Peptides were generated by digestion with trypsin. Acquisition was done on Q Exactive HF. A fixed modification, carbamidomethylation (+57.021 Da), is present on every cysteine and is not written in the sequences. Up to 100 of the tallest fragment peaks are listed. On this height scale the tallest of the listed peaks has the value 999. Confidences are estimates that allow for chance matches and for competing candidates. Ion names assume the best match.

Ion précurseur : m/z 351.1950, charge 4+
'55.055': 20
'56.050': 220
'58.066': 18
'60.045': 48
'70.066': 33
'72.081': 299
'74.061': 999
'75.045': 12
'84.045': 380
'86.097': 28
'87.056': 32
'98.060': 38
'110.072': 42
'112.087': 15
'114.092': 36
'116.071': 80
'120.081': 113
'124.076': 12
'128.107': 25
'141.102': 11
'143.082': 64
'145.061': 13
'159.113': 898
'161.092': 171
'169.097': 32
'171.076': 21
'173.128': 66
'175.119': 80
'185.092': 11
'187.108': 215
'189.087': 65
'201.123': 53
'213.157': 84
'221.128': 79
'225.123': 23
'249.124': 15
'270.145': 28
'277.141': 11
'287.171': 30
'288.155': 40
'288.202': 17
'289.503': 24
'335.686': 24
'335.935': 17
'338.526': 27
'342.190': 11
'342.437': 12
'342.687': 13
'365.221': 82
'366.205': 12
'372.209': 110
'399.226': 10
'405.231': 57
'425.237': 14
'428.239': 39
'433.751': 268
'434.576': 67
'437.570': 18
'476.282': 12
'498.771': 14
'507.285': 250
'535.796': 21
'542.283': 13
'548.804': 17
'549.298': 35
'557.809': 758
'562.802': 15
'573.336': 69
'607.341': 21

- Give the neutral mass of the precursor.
  It comes to 1400.751 Da, via (m/z − 1.00728) × 4.

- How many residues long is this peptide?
  12 amino acid residues.

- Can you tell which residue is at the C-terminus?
  That is arginine (R).

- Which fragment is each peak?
  m/z 74.06: a1
m/z 159.11: SV-CO internal
m/z 557.81: y9++
m/z 72.08: imm(V)
m/z 433.75: y7++
m/z 507.29: y8++
m/z 187.11: SV internal
m/z 161.09: a2
m/z 120.08: imm(F)
m/z 372.21: y9+++
m/z 365.22: y6++
m/z 175.12: y1
m/z 221.13: TF-CO internal
m/z 573.34: y5
m/z 173.13: VT-CO internal
m/z 189.09: b2
m/z 405.23: y10+++
m/z 201.12: VT internal
m/z 60.05: imm(S)
m/z 110.07: imm(H)
m/z 288.16: b3
m/z 549.30: y9-NH3++
m/z 70.07: imm(P)
m/z 169.10: SV-H2O internal
m/z 287.17: y5++
m/z 86.10: imm(L/I)
m/z 270.15: b3-H2O
m/z 338.53: y8+++
m/z 289.50: y7+++
m/z 607.34: y10++
m/z 171.08: b2-H2O
m/z 288.20: y2
m/z 548.80: y9-H2O++
m/z 112.09: imm(R-NH3)
m/z 249.12: TF internal
m/z 425.24: y7-NH3++
m/z 498.77: y8-NH3++
m/z 542.28: TFHR internal
m/z 476.28: y4
m/z 185.09: PS internal
m/z 399.23: PSTL internal

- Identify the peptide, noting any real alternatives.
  {"TSVTFHRPSTLR": "99%"}